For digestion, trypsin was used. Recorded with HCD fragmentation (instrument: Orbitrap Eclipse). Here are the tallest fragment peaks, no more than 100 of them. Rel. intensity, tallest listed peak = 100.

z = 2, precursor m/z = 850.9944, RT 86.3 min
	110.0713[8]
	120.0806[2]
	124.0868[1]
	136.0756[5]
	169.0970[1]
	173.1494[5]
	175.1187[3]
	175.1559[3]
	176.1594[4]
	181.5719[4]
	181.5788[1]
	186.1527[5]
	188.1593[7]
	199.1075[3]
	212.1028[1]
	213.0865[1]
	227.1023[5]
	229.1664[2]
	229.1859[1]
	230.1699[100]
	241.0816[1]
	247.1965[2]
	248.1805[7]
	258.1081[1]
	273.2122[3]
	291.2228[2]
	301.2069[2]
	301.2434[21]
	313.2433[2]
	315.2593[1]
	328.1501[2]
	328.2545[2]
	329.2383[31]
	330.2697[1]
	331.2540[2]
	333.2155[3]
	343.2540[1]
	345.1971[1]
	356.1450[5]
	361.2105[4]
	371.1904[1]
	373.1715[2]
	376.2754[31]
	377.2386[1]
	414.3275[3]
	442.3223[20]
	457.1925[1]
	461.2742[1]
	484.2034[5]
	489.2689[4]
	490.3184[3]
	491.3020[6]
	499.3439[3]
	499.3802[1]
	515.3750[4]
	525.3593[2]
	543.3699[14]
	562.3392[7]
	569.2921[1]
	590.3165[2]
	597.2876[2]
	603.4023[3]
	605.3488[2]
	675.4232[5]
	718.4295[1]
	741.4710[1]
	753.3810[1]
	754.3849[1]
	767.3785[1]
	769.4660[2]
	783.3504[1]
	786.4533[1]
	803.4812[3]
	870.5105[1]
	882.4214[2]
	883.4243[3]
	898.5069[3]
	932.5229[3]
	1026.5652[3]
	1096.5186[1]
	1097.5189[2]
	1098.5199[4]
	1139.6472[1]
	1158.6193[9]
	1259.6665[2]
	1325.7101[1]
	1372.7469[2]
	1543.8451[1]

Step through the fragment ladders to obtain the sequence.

Given a precursor m/z of 850.9944 and a charge of 2+, the neutral mass equals 1699.974 Da.

With water plus a proton (19.018) as the starting point, the y ladder from the C-terminus reads:
y1 376.2754: +357.2576 = K(+229.16)
y2 491.3020: +115.0266 = D
y3 562.3392: +71.0372 = A
y4 675.4232: +113.0840 = L/I
y5 803.4812: +128.0580 = Q
y6 932.5229: +129.0417 = E
y8 1158.6193: +226.0964 = a gap, perhaps E + P
y9 1259.6665: +101.0472 = T
y10 1372.7469: +113.0804 = L/I
From the last y ion to the whole peptide (MH+): 328.23 = V with the terminal +229.16

The b series goes from the N-terminus, and its starting value is a proton (1.007):
b1 329.2383: +328.2310 = V with the terminal +229.16
b2 442.3223: +113.0840 = L/I
b3 543.3699: +101.0476 = T
b5 769.4660: +226.0961 = a gap, perhaps E + P
b6 898.5069: +129.0409 = E
b7 1026.5652: +128.0583 = Q
b8 1139.6472: +113.0820 = L/I
b? 1325.7101: +186.0629 = a gap, perhaps W, or A + D, or E + G
Remaining mass between the last b ion and MH+ - H2O: 357.26 = K(+229.16)

These steps get as far as (+229.16)-VLT(226.0961 Da)EQLADK(+229.16), leaving the gaps open. Mass does not tell L from I, so L stands for either.

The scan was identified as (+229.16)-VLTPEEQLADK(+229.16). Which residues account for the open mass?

- PE: calculated 226.095, observed 226.0961
Total: 1699.976 Da calculated, 1699.974 Da from the precursor.

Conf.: 99%
Fragment assignments: intact tag (230.1699), b1+ (329.2383), y1+ (376.2754), a1+ (301.2434), b2+ (442.3223), b3+ (543.3699), y8+ (1158.6193), y3+ (562.3392), y2+ (491.3020), int(PEE) (356.1450), int(PE) (227.1023), int(PEEQ) (484.2034), y4+ (675.4232), a3+ (515.3750), a2+ (414.3275), b7+ (1026.5652), y6+ (932.5229), int(TP) (199.1075), y5+ (803.4812), b6+ (898.5069), b5+ (769.4660), b3-H2O+ (525.3593), y9+ (1259.6665), y10+ (1372.7469), int(PEEQL) (597.2876), int(TPE) (328.1501), int(EQL) (371.1904), b8+ (1139.6472), a6+ (870.5105), int(EQ) (258.1081), b10+ (1325.7101), y5-NH3+ (786.4533), a5+ (741.4710), int(TPEE) (457.1925)
Another precursor seems to contribute: (+229.16)-MQTYEVDLNK(+229.16)/2 at m/z 849.96, with b2+ (489.2689), y2+ (490.3184), b3+ (590.3165), y3+ (603.4023), y4+ (718.4295), b4+ (753.3810), b5+ (882.4214), b7+ (1096.5186)